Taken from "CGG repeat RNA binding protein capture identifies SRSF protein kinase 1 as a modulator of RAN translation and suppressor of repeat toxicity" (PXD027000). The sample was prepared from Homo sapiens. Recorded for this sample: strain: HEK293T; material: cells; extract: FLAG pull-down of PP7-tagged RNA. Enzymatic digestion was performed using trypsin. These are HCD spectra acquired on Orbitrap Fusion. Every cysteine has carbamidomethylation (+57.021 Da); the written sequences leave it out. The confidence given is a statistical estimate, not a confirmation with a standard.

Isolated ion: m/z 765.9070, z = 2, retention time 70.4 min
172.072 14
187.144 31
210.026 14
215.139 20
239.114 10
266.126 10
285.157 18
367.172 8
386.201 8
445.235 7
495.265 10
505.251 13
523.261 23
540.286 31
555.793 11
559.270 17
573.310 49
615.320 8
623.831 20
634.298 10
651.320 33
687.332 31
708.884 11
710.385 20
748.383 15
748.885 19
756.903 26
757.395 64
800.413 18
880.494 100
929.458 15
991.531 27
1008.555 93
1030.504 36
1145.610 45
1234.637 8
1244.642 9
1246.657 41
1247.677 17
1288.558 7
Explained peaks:
540.286,y5
710.385,y7 +GL
880.494,y9 +LG
1008.555,y10 +Q
1145.610,y11 +H
573.310,y11^2+
1246.657,y12 +T
623.831,y12^2+
708.884,y14^2+ +GL
172.072,b2 +NG
285.157,b3 +L
386.201,b4 +T
523.261,b5 +H
651.320,b6 +Q
991.531,b10
615.320,y12-17^2+
505.251,b5-18
634.298,b6-17
495.265,a5
756.903,precursor-18^2+
757.395,precursor-17^2+
187.144,int. LT-28
215.139,int. LT
239.114,int. TH
266.126,int. HQ
367.172,int. THQ
Suggested sequence: NGLTHQLGGLSQGSR[Label:13C(6)]
Estimated probability: 0.99
Mods: a heavy SILAC label on R15
Explained intensity: 77%
Cleavages seen: 8 of 14
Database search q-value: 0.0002
Organism: Homo sapiens
Residues the ladder does not order: L7-G8, G9-L10, S11-R15